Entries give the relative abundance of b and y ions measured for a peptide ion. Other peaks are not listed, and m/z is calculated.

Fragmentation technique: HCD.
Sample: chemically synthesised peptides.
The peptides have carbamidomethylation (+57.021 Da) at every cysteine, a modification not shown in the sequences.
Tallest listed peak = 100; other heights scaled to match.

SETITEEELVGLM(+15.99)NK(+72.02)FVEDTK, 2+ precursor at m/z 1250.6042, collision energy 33
147.113	23	y1
217.082	83	b2
248.160	78	y2
318.130	100	b3
363.187	44	y3
431.214	16	b4
492.230	79	y4
532.261	15	b5
591.298	71	y5
661.304	17	b6
738.367	89	y6
790.346	16	b7
919.389	15	b8
938.483	38	y7
1035.501	9	y17++
1052.526	46	y8
1199.561	27	y9
1369.667	100	y11
1468.735	29	y12
1581.819	11	y13

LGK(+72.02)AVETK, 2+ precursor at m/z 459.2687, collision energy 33
147.113	24	y1
171.113	29	b2
248.160	54	y2
371.229	43	b3
374.216	10	y6++
377.203	22	y3
402.727	2	y7++
442.266	8	b4
476.271	27	y4
541.334	2	b5
547.309	59	y5
747.425	27	y6
804.446	100	y7

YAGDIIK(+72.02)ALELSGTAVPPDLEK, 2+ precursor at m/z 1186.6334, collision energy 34
147.113	1	y1
235.108	3	b2
276.155	1	y2
292.129	1	b3
389.239	3	y3
407.156	8	b4
504.266	2	y4
520.240	5	b5
557.293	1	y11++
601.319	8	y5
633.324	2	b6
698.372	100	y6
788.417	1	b15++
797.440	4	y7
833.440	3	b7
868.477	2	y8
904.477	3	b8
969.525	1	y9
1017.562	2	b9
1026.547	3	y10
1113.579	4	y11
1113.581	4	b21++
1146.604	2	b10
1226.663	2	y12
1259.688	1	b11
1355.705	2	y13
1468.789	2	y14
1539.826	2	y15
1739.943	1	y16

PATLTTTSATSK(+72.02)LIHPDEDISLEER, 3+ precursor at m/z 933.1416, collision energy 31
169.097	74	b2
175.119	19	y1
217.106	1	y3++
270.145	100	b3
304.162	27	y2
383.229	25	b4
431.219	1	y7++
433.204	4	y3
484.277	18	b5
546.288	2	y4
585.324	3	b6
601.780	3	y10++
633.320	12	y5
670.310	13	y11++
686.372	3	b7
726.852	3	y12++
746.404	21	y6
783.394	5	y13++
798.436	2	b15++
844.441	5	b9
861.431	3	y7
883.452	6	y14++
904.475	1	b17++
926.968	7	y15++
945.489	5	b10
968.997	1	b18++
977.492	15	y16++
990.474	10	y8
1013.010	11	y17++
1026.510	1	b19++
1032.521	3	b11
1056.526	24	y18++
1083.052	1	b20++
1105.501	6	y9
1107.050	22	y19++
1157.574	36	y20++
1202.554	85	y10
1208.098	31	y21++
1247.632	1	b23++
1264.640	7	y22++
1315.164	8	y23++
1339.612	37	y11
1345.721	2	b13
1350.682	4	y24++
1452.697	9	y12
1458.805	1	b14
1565.781	5	y13
1595.864	1	b15
1765.897	1	y14
1852.929	1	y15
1936.986	1	b18

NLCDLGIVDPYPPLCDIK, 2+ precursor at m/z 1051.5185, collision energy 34
147.113	14	y1
228.134	14	b2
388.165	7	b3
503.192	11	b4
535.254	7	y4
673.297	5	b6
745.391	17	y6
842.444	100	y7
1102.560	28	y9

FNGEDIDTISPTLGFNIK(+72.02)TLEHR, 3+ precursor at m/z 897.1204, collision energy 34
175.119	72	y1
262.119	44	b2
312.178	33	y2
319.140	18	b3
554.305	15	y4
563.210	12	b5
643.846	10	y10++
655.352	41	y5
750.912	9	y12++
799.438	36	y13++
842.954	18	y14++
855.468	65	y6
892.368	8	b8
968.552	25	y7
1082.595	27	y8
1092.484	11	b10
1229.664	24	y9
1286.685	100	y10
1399.769	27	y11
1500.817	8	y12
1597.870	47	y13
1684.902	27	y14

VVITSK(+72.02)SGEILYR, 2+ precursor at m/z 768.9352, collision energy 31
175.119	57	y1
199.144	100	b2
312.228	12	b3
338.182	10	y2
413.276	7	b4
451.266	7	y3
564.350	3	y4
669.867	3	y11++
693.393	4	y5
750.414	15	y6
837.446	37	y7
844.477	1	b8
973.520	1	b9
1037.563	9	y8
1124.595	28	y9
1225.642	33	y10
1338.726	16	y11
1437.795	2	y12

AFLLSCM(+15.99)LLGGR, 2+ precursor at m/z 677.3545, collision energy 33
175.119	10	y1
219.113	100	b2
232.140	7	y2
289.162	34	y3
332.197	49	b3
402.246	17	y4
411.702	1	y7++
515.330	14	y5
532.313	1	b5
662.365	10	y6
822.396	13	y7
1179.590	9	b11

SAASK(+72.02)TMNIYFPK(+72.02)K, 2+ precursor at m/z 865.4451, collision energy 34
147.113	24	y1
159.076	19	b2
230.114	10	b3
317.146	2	b4
347.229	16	y2
444.282	100	y3
591.350	21	y4
618.309	2	b6
754.413	11	y5
867.497	3	y6
976.477	3	b9
981.540	7	y7
1112.581	8	y8
1213.629	8	y9
1500.777	3	y11

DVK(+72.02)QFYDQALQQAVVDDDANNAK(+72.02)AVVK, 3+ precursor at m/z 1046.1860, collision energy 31
147.113	45	y1
173.128	81	y3++
215.103	12	b2
246.181	52	y2
345.250	32	y3
415.219	100	b3
416.287	37	y4
543.277	21	b4
584.269	11	b9++
616.403	28	y5
666.326	1	y12++
687.440	17	y6
690.346	36	b5
715.860	7	y13++
768.870	8	b12++
800.912	5	y15++
801.483	13	y7
804.389	13	b13++
864.942	4	y16++
903.457	12	b15++
915.526	21	y8
928.971	5	y17++
960.971	7	b16++
986.563	24	y9
1018.484	3	b17++
1096.495	8	b8
1101.590	25	y10
1167.532	48	b9
1168.537	6	b20++
1216.617	30	y11
1280.616	23	b10
1331.644	87	y12
1430.712	78	y13
1529.781	13	y14
1600.818	13	y15
1607.770	11	b13

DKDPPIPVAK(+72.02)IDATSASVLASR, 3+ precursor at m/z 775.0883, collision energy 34
175.119	100	y1
244.129	25	b2
333.188	15	y3
359.156	12	b3
446.272	35	y4
545.341	21	y5
567.314	11	b10++
632.373	25	y6
666.346	57	b6
703.410	46	y7
790.442	57	y8
829.460	34	y16++
862.467	15	b8
933.504	24	b9
934.528	14	y18++
962.527	43	y10
1077.553	84	y11
1133.620	25	b10
1190.638	44	y12
1533.816	19	b14